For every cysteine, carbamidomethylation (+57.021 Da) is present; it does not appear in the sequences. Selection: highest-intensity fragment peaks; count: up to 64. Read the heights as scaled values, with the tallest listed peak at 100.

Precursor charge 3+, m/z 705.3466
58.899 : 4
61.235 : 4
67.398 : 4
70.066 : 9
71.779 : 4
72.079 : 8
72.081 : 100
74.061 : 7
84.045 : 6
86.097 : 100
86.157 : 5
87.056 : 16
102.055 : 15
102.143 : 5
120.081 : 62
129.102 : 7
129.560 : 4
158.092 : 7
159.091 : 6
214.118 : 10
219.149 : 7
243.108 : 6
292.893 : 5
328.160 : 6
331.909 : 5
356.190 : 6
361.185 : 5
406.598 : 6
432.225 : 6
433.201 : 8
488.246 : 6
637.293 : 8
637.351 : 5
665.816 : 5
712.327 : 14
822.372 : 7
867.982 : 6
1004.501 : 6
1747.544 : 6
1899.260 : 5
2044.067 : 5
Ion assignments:
* 72.081 = imm(V)
* 74.061 = y1++
* 84.045 = imm(Q-NH3)
* 86.097 = imm(L/I)
* 87.056 = imm(N)
* 120.081 = imm(F)
* 129.102 = y1-H2O
* 214.118 = int(VN)
* 243.108 = b2
* 356.190 = b3
* 361.185 = int(FVN)
* 432.225 = int(FVNA)
* 433.201 = y4
* 637.293 = y6
* 822.372 = y8
First choice: QNLASTFVNAFVNAGFGNDK [strong]
Calculated monoisotopic mass: 2113.0229 Da; Bonds covered: 6 of 19; Protein match: 26S proteasome regulatory subunit RPN1 (CNAG_07863, J9W0R4); Position in protein: 395-414

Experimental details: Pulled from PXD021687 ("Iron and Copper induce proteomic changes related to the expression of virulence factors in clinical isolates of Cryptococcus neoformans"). Sample origin: Cryptococcus neoformans VNI. The sample: strain: clinical isolate 2807 (VNI); material: cytoplasmic protein extract of yeast cells; medium: minimal medium. Proteins were cut into peptides with trypsin. These spectra were measured on Q Exactive HF.